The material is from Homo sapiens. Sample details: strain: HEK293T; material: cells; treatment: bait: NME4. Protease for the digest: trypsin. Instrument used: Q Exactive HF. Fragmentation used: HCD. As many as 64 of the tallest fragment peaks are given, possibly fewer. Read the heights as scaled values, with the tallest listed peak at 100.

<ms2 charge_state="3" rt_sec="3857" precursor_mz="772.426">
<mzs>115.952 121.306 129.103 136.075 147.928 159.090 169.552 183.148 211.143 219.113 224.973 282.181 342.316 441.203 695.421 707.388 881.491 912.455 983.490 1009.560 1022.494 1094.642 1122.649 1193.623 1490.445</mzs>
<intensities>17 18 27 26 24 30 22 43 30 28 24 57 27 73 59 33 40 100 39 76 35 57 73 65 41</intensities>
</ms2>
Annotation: immonium W = 159.090 | internal-LP-CO = 183.148 | internal-LP = 211.143 | internal-PLA = 282.181 | y4 = 441.203 | b7 = 695.421 | b8 = 881.491 | y8 = 912.455 | y9 = 983.490 | b9 = 1009.560 | a10 = 1094.642 | b10 = 1122.649 | y11 = 1193.623
Best hit: ASRPGLLWQLPLAPVFQPTSH
Confidence: 90%
Modifications: none
Monoisotopic mass: 2314.2586 Da
Share of listed intensity explained: 70%
Protein: Folylpolyglutamate synthase, mitochondrial (FPGS, Q05932)
Protein positions: 330-350
Organism: Homo sapiens
Observed mass: 2314.256 Da
Order taken from the database: A1-L7, P11-L12, P14-Q17, P18-H21